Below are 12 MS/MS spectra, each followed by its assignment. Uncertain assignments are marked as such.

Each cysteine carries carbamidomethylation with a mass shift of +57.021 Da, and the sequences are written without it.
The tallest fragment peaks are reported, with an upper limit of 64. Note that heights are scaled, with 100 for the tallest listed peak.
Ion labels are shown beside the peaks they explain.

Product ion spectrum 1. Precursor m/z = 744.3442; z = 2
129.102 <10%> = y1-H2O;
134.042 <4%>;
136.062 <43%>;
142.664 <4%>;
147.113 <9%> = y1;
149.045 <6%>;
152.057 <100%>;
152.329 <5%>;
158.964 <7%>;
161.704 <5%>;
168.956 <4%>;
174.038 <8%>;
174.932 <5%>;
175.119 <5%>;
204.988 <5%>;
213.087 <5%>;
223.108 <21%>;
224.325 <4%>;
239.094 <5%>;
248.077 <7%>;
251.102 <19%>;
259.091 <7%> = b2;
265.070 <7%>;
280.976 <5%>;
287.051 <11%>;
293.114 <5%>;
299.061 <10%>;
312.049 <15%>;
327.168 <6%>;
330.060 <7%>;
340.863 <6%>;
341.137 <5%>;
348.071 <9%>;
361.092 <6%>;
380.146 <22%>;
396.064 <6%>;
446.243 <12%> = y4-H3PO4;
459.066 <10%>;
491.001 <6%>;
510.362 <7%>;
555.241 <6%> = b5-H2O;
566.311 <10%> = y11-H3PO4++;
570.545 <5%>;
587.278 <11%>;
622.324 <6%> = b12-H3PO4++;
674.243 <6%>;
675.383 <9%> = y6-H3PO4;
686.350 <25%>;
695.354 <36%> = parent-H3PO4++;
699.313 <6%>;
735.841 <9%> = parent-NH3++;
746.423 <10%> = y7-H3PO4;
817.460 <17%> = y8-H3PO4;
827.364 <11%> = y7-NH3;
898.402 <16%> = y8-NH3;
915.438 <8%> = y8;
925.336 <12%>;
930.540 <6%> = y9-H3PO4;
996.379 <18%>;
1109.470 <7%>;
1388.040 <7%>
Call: EESNLAATKS[+79.9663]MVK
Match probability: 0.90
Also possible: EESNLAAT[+79.9663]KSMVK, probability 0.10
Explained intensity: 27%

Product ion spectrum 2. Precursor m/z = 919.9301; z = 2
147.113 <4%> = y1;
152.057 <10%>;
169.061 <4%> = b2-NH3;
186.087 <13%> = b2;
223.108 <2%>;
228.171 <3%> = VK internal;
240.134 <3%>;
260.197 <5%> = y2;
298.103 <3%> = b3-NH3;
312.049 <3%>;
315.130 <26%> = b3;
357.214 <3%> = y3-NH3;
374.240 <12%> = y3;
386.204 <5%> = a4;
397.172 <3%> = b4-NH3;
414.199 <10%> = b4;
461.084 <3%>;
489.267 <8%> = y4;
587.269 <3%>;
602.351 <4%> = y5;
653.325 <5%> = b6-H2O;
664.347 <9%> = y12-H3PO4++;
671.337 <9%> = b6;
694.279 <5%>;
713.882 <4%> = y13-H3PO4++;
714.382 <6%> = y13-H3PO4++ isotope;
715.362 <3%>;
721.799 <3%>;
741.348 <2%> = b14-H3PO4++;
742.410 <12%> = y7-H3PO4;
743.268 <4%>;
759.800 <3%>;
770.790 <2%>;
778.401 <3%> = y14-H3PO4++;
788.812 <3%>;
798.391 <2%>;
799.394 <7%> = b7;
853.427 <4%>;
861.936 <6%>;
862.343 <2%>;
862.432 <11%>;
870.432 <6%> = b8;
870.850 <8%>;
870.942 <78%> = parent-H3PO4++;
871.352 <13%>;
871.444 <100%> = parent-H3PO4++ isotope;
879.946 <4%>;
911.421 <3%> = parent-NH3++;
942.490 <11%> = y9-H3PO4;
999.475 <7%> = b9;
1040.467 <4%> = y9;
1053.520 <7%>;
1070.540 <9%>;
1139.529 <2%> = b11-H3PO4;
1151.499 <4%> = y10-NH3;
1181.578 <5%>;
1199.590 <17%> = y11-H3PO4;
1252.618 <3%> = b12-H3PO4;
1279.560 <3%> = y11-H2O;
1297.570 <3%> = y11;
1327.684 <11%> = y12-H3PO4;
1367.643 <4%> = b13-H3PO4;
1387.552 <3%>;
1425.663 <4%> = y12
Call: GQEVKEQAEAS[+79.9663]IDNLK
Match probability: 0.99
Also possible: none close
Explained intensity: 77%

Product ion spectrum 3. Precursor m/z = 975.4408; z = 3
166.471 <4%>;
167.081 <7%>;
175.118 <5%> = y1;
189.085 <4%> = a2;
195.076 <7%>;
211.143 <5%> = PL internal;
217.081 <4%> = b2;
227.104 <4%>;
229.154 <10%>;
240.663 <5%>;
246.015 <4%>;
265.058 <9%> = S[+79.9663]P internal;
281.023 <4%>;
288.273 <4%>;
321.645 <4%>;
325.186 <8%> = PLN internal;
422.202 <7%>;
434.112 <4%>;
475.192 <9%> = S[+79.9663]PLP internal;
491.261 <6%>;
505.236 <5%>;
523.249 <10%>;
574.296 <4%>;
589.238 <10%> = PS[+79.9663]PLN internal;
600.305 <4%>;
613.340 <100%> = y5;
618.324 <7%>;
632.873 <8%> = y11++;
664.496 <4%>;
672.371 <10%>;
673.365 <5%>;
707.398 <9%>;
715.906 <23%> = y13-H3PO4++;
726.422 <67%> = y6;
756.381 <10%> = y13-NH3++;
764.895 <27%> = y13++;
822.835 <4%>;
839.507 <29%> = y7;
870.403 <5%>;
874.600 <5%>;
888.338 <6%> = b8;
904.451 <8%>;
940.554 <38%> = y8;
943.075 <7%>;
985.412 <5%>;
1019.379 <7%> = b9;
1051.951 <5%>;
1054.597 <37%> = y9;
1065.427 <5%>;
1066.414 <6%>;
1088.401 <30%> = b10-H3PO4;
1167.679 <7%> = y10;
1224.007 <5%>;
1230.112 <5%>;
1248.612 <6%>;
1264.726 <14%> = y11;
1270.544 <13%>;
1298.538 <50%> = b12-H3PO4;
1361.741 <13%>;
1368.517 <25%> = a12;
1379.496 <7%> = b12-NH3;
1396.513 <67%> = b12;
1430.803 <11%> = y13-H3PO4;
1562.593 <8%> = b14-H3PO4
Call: SEDGNNDRMS[+79.9663]PLPS[+79.9663]PLNTILPINNR
Match probability: 0.98
Also possible: none close
Explained intensity: 74%

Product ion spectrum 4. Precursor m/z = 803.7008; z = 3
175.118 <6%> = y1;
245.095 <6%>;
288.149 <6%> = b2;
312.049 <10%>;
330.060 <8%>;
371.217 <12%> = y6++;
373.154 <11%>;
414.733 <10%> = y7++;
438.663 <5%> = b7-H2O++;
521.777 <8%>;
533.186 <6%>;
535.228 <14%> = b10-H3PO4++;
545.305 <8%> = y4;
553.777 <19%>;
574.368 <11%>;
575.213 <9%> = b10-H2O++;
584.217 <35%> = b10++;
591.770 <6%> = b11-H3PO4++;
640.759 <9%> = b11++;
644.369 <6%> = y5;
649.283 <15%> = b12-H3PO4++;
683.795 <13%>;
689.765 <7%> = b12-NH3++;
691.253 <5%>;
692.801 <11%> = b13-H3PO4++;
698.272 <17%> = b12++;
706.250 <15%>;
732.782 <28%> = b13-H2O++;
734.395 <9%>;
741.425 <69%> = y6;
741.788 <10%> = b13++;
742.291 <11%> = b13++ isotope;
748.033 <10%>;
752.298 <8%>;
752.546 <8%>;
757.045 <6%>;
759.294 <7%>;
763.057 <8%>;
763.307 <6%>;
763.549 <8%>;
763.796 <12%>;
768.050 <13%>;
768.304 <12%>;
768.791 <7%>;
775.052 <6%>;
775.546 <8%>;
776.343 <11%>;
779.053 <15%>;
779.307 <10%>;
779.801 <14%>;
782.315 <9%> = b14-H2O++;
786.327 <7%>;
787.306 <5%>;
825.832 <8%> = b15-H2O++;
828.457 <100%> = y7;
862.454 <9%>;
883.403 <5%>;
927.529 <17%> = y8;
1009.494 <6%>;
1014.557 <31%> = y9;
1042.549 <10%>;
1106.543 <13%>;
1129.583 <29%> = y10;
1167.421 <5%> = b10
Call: MRS[+79.9663]HTNSASDLDSVSPVEQLR
Match probability: 0.35
Also possible: MRSHTNS[+79.9663]ASDLDSVSPVEQLR, probability 0.25; MRSHTNSAS[+79.9663]DLDSVSPVEQLR, probability 0.20; MRSHT[+79.9663]NSASDLDSVSPVEQLR, probability 0.15

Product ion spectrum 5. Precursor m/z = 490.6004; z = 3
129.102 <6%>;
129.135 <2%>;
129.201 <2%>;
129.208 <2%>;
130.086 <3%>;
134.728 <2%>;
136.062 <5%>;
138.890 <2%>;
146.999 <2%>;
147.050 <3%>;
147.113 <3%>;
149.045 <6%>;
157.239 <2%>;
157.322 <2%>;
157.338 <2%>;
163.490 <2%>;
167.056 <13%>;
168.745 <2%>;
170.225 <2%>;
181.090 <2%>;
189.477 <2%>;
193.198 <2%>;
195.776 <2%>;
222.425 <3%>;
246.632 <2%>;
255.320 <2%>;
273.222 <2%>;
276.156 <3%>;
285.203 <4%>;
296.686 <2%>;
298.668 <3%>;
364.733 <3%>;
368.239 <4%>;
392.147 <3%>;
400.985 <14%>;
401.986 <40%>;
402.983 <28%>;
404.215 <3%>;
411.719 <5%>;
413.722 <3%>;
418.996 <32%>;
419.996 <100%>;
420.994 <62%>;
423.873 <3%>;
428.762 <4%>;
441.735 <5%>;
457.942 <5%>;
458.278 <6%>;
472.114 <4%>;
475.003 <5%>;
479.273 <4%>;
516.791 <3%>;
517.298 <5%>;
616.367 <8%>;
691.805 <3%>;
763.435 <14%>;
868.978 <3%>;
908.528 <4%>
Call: no confident match

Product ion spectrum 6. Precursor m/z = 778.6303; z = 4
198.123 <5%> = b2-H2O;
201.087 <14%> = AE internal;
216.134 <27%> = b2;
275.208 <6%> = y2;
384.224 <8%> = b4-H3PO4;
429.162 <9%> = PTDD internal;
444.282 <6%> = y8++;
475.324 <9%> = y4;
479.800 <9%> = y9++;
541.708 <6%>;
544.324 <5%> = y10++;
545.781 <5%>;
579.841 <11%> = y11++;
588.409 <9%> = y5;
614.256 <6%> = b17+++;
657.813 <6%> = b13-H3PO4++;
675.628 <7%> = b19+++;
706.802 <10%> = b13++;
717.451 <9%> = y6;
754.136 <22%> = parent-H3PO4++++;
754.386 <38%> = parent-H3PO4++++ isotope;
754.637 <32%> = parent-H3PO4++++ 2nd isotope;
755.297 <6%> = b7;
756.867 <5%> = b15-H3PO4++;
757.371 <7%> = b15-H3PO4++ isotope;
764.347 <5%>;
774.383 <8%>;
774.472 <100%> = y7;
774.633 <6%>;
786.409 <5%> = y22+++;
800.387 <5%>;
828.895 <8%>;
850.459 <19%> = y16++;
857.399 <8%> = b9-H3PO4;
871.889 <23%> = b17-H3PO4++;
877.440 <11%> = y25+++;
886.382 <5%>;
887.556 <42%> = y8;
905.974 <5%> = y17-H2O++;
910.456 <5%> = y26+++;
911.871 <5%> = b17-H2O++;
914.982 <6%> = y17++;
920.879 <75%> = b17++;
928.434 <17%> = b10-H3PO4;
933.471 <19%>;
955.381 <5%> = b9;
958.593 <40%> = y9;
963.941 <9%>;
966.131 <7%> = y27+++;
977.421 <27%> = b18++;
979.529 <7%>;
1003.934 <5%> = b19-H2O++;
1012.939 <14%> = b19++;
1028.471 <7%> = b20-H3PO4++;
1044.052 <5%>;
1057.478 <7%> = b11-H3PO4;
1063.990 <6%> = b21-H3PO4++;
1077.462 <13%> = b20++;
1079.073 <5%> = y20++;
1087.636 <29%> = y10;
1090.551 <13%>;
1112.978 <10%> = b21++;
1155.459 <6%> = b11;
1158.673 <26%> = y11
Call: SKS[+79.9663]VSADAEAEKEPTDDIAEALGELSLKK
Match probability: 0.45
Also possible: SKSVS[+79.9663]ADAEAEKEPTDDIAEALGELSLKK, probability 0.45; S[+79.9663]KSVSADAEAEKEPTDDIAEALGELSLKK, probability 0.05

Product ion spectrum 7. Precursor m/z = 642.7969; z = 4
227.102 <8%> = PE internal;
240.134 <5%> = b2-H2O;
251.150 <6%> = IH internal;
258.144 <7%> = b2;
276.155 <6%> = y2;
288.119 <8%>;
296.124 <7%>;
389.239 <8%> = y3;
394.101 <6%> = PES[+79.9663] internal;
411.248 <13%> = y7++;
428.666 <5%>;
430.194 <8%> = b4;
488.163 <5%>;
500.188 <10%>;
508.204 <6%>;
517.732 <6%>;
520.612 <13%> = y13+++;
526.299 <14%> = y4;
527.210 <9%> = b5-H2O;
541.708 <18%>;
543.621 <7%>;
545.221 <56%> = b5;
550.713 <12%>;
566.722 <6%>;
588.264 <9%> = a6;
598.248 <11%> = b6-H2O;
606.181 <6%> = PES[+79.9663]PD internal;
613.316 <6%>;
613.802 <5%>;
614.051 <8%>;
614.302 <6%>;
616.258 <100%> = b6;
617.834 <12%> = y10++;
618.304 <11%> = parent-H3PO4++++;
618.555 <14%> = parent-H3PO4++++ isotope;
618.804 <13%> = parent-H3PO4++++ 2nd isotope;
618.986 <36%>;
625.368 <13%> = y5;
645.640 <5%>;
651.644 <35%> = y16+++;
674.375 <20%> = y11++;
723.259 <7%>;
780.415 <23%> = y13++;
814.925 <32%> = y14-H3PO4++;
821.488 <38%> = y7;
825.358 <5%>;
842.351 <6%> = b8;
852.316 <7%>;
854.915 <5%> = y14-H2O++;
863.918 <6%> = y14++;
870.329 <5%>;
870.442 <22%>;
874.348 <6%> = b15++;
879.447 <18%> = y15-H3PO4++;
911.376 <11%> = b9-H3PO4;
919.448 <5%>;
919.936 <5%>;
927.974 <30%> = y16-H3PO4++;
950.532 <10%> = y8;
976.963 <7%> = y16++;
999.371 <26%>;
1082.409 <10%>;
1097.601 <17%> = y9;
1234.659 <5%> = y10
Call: KEGDDAPES[+79.9663]PDIHFEPVVHLEK
Match probability: 0.99
Also possible: none close
Explained intensity: 71%

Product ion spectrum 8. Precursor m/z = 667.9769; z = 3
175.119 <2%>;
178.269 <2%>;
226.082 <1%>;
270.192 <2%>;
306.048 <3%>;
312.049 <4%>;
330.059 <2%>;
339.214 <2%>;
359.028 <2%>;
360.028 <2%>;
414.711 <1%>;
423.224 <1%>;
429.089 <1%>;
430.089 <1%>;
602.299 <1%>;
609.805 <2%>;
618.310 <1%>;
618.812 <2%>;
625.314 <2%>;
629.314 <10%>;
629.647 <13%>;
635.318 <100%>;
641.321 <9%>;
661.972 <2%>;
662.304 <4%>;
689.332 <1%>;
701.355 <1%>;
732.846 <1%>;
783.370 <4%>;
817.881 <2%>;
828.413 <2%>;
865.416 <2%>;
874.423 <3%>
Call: unassigned

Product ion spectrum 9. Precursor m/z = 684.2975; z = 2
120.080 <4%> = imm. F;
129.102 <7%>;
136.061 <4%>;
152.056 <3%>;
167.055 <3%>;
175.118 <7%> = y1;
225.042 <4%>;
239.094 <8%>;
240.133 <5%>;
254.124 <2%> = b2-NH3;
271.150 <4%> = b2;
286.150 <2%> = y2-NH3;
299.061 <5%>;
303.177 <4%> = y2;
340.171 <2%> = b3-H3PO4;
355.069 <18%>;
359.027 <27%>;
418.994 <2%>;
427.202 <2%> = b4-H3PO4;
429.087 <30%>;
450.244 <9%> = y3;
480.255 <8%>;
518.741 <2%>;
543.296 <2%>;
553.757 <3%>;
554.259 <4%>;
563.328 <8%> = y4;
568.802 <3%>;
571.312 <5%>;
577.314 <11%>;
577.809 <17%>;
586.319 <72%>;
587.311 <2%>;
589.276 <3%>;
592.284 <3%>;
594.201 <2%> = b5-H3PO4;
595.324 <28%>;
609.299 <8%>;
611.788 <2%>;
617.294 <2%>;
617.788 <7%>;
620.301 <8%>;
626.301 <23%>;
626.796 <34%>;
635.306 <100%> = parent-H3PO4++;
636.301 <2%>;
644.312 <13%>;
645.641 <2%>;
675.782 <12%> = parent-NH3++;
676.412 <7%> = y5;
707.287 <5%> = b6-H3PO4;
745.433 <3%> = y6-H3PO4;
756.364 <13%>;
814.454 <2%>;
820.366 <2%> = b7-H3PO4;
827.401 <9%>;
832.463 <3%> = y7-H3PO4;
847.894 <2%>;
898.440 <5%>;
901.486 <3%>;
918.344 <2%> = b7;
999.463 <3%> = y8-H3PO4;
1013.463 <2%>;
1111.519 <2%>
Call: NRS[+79.9663]SS[+79.9663]ILFQR
Match probability: 0.90
Also possible: NRS[+79.9663]S[+79.9663]SILFQR, probability 0.05
Explained intensity: 30%

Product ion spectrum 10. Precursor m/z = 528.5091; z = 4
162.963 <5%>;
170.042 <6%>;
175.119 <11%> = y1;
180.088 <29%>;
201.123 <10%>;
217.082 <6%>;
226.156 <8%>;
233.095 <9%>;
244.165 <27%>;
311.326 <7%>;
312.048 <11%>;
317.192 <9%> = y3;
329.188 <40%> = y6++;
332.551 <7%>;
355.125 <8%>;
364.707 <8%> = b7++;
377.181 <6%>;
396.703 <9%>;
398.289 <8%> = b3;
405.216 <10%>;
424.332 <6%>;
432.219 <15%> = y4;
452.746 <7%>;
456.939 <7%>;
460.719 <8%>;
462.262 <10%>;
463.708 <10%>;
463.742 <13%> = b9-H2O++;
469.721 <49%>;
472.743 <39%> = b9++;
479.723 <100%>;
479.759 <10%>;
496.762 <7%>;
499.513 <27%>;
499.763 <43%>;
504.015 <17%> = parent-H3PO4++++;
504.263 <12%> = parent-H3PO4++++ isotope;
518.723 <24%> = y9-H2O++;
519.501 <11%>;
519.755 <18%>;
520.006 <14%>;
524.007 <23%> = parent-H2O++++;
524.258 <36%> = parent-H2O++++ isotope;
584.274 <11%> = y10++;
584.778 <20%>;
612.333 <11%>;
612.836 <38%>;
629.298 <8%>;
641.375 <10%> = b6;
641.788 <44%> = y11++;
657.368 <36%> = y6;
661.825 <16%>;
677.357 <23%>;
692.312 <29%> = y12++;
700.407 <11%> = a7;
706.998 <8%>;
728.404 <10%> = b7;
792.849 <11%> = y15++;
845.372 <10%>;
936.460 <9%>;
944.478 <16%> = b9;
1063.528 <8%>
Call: RKIEGGSTDIEST[+79.9663]PKDAAR
Match probability: 0.60
Also possible: RKIEGGSTDIES[+79.9663]TPKDAAR, probability 0.35

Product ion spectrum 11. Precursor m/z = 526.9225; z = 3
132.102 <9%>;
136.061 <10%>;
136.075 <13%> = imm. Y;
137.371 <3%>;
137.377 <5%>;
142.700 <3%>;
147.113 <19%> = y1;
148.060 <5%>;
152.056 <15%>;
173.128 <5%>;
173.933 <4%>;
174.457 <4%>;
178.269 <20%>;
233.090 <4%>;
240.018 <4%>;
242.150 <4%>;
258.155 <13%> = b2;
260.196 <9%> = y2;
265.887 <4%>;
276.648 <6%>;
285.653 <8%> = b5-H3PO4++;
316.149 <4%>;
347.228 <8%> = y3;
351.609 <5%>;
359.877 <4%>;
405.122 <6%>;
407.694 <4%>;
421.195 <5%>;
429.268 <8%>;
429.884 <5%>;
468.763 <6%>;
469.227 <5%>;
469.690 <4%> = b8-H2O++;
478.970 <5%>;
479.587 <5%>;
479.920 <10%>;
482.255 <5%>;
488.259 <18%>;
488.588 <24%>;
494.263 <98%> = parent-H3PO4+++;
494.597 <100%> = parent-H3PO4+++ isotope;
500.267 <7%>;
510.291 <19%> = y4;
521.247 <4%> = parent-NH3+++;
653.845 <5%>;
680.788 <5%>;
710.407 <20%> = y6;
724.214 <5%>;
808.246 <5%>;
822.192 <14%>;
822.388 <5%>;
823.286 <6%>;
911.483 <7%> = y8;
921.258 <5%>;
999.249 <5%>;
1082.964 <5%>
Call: RTS[+79.9663]KDSNSLYSLK
Match probability: 0.90
Also possible: RT[+79.9663]SKDSNSLYSLK, probability 0.05
Explained intensity: 53%

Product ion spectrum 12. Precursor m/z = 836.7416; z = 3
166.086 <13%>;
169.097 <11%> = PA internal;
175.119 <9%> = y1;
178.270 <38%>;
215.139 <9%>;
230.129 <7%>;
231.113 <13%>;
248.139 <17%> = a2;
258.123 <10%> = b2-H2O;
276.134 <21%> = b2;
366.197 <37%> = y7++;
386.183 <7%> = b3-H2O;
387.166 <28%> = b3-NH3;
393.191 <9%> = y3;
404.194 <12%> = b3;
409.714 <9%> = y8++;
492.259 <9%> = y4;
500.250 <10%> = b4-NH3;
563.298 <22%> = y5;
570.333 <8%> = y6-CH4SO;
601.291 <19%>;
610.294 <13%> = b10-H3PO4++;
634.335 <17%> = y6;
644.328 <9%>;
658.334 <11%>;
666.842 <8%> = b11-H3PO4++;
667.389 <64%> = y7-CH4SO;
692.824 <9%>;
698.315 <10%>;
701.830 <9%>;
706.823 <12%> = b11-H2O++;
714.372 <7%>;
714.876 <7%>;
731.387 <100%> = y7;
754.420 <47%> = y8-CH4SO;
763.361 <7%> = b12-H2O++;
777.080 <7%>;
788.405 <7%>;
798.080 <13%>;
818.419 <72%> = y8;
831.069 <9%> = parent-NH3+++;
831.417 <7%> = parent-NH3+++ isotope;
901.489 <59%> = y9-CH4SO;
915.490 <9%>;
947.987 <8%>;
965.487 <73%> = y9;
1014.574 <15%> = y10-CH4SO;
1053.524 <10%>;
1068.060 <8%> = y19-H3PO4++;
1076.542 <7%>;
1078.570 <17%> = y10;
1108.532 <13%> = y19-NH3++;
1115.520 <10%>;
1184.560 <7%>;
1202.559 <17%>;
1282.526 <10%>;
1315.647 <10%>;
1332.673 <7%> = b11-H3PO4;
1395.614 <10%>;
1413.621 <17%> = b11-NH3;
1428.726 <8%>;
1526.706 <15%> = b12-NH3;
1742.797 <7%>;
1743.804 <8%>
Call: QFQLFQRDS[+79.9663]SLLFSPAAVAM[+15.9949]R
Match probability: 0.65
Also possible: QFQLFQRDSS[+79.9663]LLFSPAAVAM[+15.9949]R, probability 0.35

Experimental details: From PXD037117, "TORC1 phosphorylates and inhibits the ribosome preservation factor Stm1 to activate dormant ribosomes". The study's record names Saccharomyces cerevisiae and Homo sapiens. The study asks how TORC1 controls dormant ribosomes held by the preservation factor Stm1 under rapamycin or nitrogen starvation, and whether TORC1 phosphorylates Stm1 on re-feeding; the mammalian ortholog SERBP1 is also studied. Acquisition instrument: Orbitrap Fusion Lumos.